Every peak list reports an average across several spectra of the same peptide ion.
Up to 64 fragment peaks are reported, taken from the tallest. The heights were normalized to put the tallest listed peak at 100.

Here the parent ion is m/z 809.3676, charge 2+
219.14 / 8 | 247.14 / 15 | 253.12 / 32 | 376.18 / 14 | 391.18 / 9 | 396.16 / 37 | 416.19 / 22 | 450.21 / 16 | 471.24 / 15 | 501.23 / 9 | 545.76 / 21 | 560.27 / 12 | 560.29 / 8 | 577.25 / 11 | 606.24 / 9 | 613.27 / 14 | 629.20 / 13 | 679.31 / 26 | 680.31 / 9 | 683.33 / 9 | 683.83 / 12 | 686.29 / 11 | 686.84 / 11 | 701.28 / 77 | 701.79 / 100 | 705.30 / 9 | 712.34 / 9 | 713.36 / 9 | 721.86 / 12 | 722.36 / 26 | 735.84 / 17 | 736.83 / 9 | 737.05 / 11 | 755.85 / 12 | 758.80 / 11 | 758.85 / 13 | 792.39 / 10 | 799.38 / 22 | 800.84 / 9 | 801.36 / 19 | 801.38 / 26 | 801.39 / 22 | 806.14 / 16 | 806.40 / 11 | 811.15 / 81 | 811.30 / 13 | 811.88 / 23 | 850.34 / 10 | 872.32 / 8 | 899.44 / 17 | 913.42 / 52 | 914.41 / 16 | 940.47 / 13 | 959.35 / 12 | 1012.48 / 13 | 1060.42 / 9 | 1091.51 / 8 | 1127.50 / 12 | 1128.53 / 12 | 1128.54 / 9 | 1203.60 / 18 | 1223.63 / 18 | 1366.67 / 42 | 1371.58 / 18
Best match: FVEDDVNSVYSSEK
Match confidence: 0.99
Monoisotopic mass: 1616.7206 Da
Bonds covered: 10 of 13
Residues whose order the peaks leave open: S11-K14
Labelled peaks:
  219.14 a2
  247.14 b2
  376.18 b3
  391.18 y7-H2O^2
  450.21 y4
  613.27 y5
  686.29 y12^2
  705.30 b6
  712.34 y6
  735.84 y13^2
  799.38 y7
  800.84 precursor-NH3^2
  913.42 y8
  914.41 y8 iso1
  1012.48 y9
  1127.50 y10
  1371.58 y12

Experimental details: In terms of species, the sample is from Zea mays. Precursor fragmentation: CID.